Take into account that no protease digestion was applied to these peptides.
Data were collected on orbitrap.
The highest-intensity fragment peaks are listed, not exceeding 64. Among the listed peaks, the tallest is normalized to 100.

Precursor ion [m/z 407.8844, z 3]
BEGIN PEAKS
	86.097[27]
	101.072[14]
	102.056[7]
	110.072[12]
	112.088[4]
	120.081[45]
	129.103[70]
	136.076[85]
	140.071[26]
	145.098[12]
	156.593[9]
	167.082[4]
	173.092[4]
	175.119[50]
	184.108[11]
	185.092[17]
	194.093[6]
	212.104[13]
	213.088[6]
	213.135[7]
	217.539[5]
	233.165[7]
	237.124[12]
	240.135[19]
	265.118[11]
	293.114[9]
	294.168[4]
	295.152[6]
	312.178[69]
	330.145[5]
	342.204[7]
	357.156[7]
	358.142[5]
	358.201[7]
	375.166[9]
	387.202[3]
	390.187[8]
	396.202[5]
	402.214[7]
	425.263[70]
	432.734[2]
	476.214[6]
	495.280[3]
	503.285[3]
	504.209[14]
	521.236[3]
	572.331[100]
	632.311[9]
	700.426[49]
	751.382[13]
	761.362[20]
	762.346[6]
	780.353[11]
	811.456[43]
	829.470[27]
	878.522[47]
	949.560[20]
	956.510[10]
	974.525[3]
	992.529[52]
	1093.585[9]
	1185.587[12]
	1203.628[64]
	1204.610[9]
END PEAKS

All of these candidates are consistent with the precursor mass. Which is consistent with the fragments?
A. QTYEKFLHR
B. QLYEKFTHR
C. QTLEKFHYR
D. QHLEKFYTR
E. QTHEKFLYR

A = QTYEKFLHR. Matched ions (b and y): 10 for A, 4 for B, 3 for C, 3 for D and 3 for E.

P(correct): 99%
Interpreted peaks:
m/z 572.331: y4
m/z 136.076: immonium Y
m/z 425.263: y3
m/z 312.178: y2
m/z 992.529: y7
m/z 175.119: y1
m/z 700.426: y5
m/z 120.081: immonium F
m/z 811.456: y6-H2O
m/z 829.470: y6
m/z 86.097: immonium L/I
m/z 504.209: b4-H2O
m/z 101.072: a1
m/z 212.104: b2-H2O
m/z 110.072: immonium H
m/z 237.124: internal TY-CO
m/z 265.118: internal TY
m/z 780.353: b6-NH3
m/z 156.593: y2²⁺
m/z 375.166: b3-H2O
m/z 293.114: internal YE
m/z 1093.585: y8
m/z 632.311: b5-H2O
m/z 390.187: b6-H2O²⁺
m/z 213.135: y3²⁺
m/z 342.204: y5-NH3²⁺
m/z 102.056: immonium E
m/z 295.152: y2-NH3
m/z 213.088: b2-NH3
m/z 112.088: immonium R-NH3
m/z 294.168: y2-H2O
m/z 974.525: y7-H2O